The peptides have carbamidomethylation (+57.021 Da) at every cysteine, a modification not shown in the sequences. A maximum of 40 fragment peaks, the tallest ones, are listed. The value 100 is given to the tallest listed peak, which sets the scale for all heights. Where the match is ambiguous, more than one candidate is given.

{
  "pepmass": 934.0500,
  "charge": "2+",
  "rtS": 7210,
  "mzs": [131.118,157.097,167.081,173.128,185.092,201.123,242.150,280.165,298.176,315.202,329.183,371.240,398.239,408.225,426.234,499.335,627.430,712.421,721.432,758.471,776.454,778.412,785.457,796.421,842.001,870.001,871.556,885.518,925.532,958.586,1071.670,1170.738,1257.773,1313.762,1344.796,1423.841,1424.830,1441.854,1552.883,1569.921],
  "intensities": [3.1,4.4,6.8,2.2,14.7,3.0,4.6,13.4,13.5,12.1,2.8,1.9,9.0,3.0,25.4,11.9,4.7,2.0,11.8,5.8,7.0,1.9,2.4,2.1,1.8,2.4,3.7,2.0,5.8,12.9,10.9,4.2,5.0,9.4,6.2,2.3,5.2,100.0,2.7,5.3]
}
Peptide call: PSLQPSSVISIMKPVRK
Assignment confidence: confident, 99%
Mods: none
Elemental formula: C83H147N23O23S
Share of listed intensity explained: 92%
Backbone bonds with an ion: 13 of 16
Precursor neutral mass: 1866.085 Da
Peptide ends: one end was not made by the enzyme
Peak assignments: a2+ at 157.10, b2-H2O+ at 167.08, internal-SL-CO at 173.13, b2+ at 185.09, internal-SL at 201.12, internal-LQ at 242.15, b3-H2O+ at 280.17, b3+ at 298.18, internal-SLQ at 329.18, a4+ at 398.24, b4-H2O+ at 408.23, b4+ at 426.23, y4+ at 499.34, y5+ at 627.43, y13-H2O++ at 712.42, y13++ at 721.43, y6+ at 758.47, y14-H2O++ at 776.45, b8-H2O+ at 778.41, y14++ at 785.46, b8+ at 796.42, y15++ at 842.00, y7+ at 871.56, y16++ at 885.52, precursor-NH3++ at 925.53, y8+ at 958.59, y9+ at 1071.67, y10+ at 1170.74, y11+ at 1257.77, y12+ at 1344.80, y13-H2O+ at 1423.84, y13-NH3+ at 1424.83, y13+ at 1441.85, y14-NH3+ at 1552.88, y14+ at 1569.92

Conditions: Proteins were proteolysed with trypsin. Instrument: Orbitrap Exploris 480; fragmentation: HCD.